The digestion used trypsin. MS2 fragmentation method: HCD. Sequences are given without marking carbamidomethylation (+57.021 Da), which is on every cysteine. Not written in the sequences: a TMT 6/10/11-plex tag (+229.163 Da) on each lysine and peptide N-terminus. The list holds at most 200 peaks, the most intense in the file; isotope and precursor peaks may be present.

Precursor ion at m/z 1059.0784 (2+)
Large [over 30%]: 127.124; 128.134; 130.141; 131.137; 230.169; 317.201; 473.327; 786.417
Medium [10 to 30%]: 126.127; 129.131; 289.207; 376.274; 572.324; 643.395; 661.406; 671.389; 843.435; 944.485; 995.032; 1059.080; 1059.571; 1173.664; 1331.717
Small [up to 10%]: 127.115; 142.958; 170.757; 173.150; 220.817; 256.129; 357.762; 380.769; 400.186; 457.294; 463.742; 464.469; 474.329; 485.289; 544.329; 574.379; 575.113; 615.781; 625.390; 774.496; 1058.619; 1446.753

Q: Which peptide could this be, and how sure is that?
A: SPASVN(+0.98)GTPSSQLSTPK (very high, 99%)

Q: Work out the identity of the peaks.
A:
376.274 y1
473.327 y2
574.379 y3
661.406 y4
774.496 y5
1173.664 y9
1331.717 y11
1446.753 y12
317.201 b1
485.289 b3
572.324 b4
671.389 b5
786.417 b6
843.435 b7
944.485 b8
643.395 y4-H2O
289.207 a1
457.294 a3
544.329 a4
1059.080 precursor++
256.129 PAS internal
230.169 intact tag
126.127 tag reporter
127.124 tag reporter
128.134 tag reporter
129.131 tag reporter
130.141 tag reporter
131.137 tag reporter
474.329 y2 iso1

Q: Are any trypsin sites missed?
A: No.

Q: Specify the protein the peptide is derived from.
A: Serine/threonine-protein kinase DCLK2 (DCLK2, Q8N568, Homo sapiens), residues 317 to 333 (not unique: other genes encoding it, 1).

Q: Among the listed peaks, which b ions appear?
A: b1, b3, b4, b5, b6, b7 and b8.

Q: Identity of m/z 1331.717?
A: m/z 1331.717, ion y11, the last 11 residues (GTPSSQLSTPK), charge 1+.